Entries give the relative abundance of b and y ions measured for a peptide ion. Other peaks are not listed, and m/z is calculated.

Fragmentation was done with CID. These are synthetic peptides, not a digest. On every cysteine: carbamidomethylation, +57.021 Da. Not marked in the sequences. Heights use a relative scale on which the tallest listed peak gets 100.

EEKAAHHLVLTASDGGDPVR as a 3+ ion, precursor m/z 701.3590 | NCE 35
371.240 66 y3
402.193 3 b7++
437.207 2 y9++
458.225 2 b4
458.735 18 b8++
486.267 8 y4
487.731 5 y10++
508.270 31 b9++
529.262 5 b5
543.289 16 y5
544.273 8 y11++
564.812 45 b10++
593.807 6 y12++
600.310 56 y6
615.336 42 b11++
650.854 52 b12++
666.321 16 b6
694.370 24 b13++
715.337 37 y7
718.878 11 y14++
751.884 53 b14++
780.394 15 b15++
787.408 8 y15++
802.369 100 y8
803.379 26 b7
808.905 13 b16++
822.926 8 y16++
866.418 79 b17++
873.406 55 y9
914.945 3 b18++
916.464 6 b8
922.492 6 y18++
964.479 21 b19++
974.454 61 y10
987.014 2 y19++
1015.532 3 b9
1087.538 50 y11
1128.616 3 b10
1186.606 19 y12
1299.690 3 y13
1300.701 3 b12

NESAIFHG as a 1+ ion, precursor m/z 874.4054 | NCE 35
360.167 37 y3
402.162 3 b4
473.251 15 y4
515.246 11 b5
544.288 5 y5
631.320 36 y6
662.314 19 b6
760.362 3 y7
799.373 100 b7

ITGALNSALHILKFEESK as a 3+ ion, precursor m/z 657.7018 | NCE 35
215.139 3 b2
234.145 2 y2
343.198 2 b4
456.282 2 b5
489.772 1 b10++
546.314 3 b11++
565.814 2 y9++
570.325 3 b6
622.356 4 y10++
639.298 25 y5
701.390 4 y12++
758.412 16 y13++
767.393 2 y6
804.959 2 b15++
814.954 16 y14++
841.478 1 b9
850.473 6 y15++
869.480 13 b16++
878.983 100 y16++
880.477 22 y7
912.996 2 b17++
929.507 31 y17++

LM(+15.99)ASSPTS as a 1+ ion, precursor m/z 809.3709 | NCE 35
261.127 22 b2
304.150 38 y3
332.164 39 b3
391.182 34 y4
419.196 32 b4
478.214 38 y5
506.228 100 b5
549.251 60 y6
603.281 17 b6
696.287 2 y7
704.328 54 b7

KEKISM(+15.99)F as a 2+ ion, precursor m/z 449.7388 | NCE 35
166.086 15 y1
258.145 4 b2
313.122 16 y2
321.170 3 y5++
367.199 26 b6++
386.240 16 b3
400.154 66 y3
499.324 24 b4
513.238 9 y4
586.356 13 b5
641.333 35 y5
733.391 10 b6
770.375 100 y6

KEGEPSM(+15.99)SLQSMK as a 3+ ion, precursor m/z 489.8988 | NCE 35
147.113 11 y1
222.608 3 b4++
247.126 6 y4++
258.145 11 b2
271.134 6 b5++
278.153 11 y2
303.668 9 y5++
314.650 20 b6++
315.166 14 b3
347.184 43 y6++
365.185 43 y3
388.168 63 b7++
420.701 77 y7++
431.684 26 b8++
444.209 89 b4
464.217 14 y8++
493.244 6 y4
512.744 40 y9++
541.262 9 b5
552.255 40 b10++
577.265 9 y10++
595.772 17 b11++
605.776 17 y11++
606.328 29 y5
628.294 43 b6
661.292 49 b12++
670.297 17 y12++
693.360 100 y6
775.329 11 b7
840.395 14 y7

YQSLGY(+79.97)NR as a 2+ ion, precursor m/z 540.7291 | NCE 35
289.162 2 y2
292.129 41 b2
379.161 7 b3
459.197 3 y7++
492.245 4 b4
532.192 66 y3
589.213 31 y4
702.297 17 y5
789.329 100 y6
792.296 1 b6

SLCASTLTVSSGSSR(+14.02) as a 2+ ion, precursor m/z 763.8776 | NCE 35
276.167 3 y2
361.154 4 b3
363.199 6 y3
420.220 20 y4
432.191 5 b4
507.252 32 y5
519.223 3 b5
583.804 5 y12++
594.284 100 y6
620.271 4 b6
663.820 27 y13++
693.353 30 y7
720.362 2 y14++
733.355 18 b7
794.400 66 y8
834.403 10 b8
907.484 22 y9
933.471 13 b9
1008.532 14 y10
1020.503 9 b10
1095.564 16 y11
1107.535 3 b11
1164.557 2 b12
1166.601 8 y12
1251.589 3 b13
1326.632 1 y13
1338.621 1 b14

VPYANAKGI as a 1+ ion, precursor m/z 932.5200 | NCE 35
317.218 2 y3
360.192 2 b3
388.255 1 y4
431.229 4 b4
502.298 6 y5
545.272 14 b5
573.336 10 y6
616.309 43 b6
736.399 8 y7
744.404 100 b7
801.425 20 b8
833.452 10 y8

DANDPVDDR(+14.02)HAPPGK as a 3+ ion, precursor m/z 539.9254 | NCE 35
187.071 6 b2
301.187 3 y3
388.730 4 y7++
398.240 8 y4
416.141 13 b4
446.243 12 y8++
469.277 2 y5
503.757 7 y9++
506.720 2 b9++
513.194 2 b5
553.291 3 y10++
575.250 2 b10++
601.817 100 y11++
610.768 4 b11++
612.262 1 b6
659.331 31 y12++
707.821 7 b13++
716.352 65 y13++
727.289 3 b7
736.332 4 b14++
776.453 1 y7

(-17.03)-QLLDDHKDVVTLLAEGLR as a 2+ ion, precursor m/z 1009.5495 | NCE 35
345.224 9 y3
453.234 2 b4
474.267 4 y4
545.304 16 y5
657.393 5 y12++
658.388 24 y6
680.859 1 b12++
705.320 16 b6
725.922 100 y13++
771.472 14 y7
772.920 4 b14++
783.436 13 y14++
833.415 26 b7
840.949 6 y15++
872.520 51 y8
897.491 3 y16++
948.442 13 b8
954.033 1 y17++
971.588 49 y9
1047.510 15 b9
1070.657 42 y10
1146.579 17 b10
1185.684 98 y11
1247.627 4 b11
1313.779 38 y12
1360.711 9 b12
1450.838 3 y13
1473.795 9 b13
1544.832 4 b14
1673.875 6 b15
1843.980 2 b17